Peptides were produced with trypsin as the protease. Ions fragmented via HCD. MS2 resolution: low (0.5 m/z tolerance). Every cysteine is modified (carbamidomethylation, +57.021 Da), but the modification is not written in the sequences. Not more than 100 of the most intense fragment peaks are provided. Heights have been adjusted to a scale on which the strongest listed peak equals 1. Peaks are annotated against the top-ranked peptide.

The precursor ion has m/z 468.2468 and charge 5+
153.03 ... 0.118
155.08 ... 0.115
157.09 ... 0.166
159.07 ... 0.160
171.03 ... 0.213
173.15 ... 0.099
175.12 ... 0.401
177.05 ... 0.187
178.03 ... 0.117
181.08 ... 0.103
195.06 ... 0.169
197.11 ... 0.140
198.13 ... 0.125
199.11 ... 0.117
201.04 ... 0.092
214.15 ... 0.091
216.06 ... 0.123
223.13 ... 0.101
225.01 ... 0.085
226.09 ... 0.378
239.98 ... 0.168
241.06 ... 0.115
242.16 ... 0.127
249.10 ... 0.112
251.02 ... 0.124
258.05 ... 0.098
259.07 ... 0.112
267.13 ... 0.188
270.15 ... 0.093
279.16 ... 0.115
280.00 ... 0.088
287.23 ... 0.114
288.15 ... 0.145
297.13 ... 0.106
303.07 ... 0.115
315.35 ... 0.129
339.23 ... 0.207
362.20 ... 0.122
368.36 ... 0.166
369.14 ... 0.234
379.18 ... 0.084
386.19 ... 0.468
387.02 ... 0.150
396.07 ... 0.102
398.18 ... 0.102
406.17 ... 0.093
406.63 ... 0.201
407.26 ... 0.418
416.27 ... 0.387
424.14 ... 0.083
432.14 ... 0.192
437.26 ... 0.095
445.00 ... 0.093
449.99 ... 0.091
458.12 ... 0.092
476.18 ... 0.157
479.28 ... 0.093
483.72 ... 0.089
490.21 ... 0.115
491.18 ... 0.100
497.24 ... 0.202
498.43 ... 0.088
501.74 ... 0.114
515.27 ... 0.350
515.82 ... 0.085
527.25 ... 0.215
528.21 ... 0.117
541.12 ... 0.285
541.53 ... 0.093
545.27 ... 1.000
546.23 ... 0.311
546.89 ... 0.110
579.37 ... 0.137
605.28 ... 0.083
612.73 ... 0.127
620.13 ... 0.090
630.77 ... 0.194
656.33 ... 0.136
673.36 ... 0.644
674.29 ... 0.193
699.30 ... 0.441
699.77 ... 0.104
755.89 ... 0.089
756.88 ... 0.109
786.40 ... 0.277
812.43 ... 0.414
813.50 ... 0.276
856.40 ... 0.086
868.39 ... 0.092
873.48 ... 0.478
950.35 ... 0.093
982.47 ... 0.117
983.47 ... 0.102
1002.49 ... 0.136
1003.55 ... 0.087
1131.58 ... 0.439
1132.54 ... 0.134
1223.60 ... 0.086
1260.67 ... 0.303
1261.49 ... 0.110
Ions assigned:
  175.12 y1 +R
  288.15 y2 +L
  416.27 y3 +Q
  545.27 y4 +E
  673.36 y5 +K
  786.40 y6 +L
  873.48 y7 +S
  1002.49 y8 +E
  1131.58 y9 +E
  1260.67 y10 +E
  630.77 y10++
  699.77 y11++ +H
  755.89 y12++ +L
  868.39 y14++ +PQ
  216.06 b2 +KS
  386.19 b4 +VA
  515.27 b5 +E
  157.09 y1-H2O
  270.15 y2-H2O
  398.18 y3-H2O
  527.25 y4-H2O
  656.33 y5-NH3
  297.13 b3-H2O
  369.14 b4-NH3
  497.24 b5-H2O
  387.02 b4 isotope
  498.43 b5-H2O isotope
  546.23 y4 isotope
  674.29 y5 isotope
  1003.55 y8 isotope
  1132.54 y9 isotope
  1261.49 y10 isotope
Putative peptide: KSVAESPQLHEEESLKEQLR (confidence 0.99)
Formula: C99H165N29O36
Mass error: +0.2 ppm
Matched intensity: 45%
Bonds covered: 16 of 19
Measured neutral mass: 2336.198 Da
Order not fixed by the main ion series: K1-S2, V3-A4, P7-Q8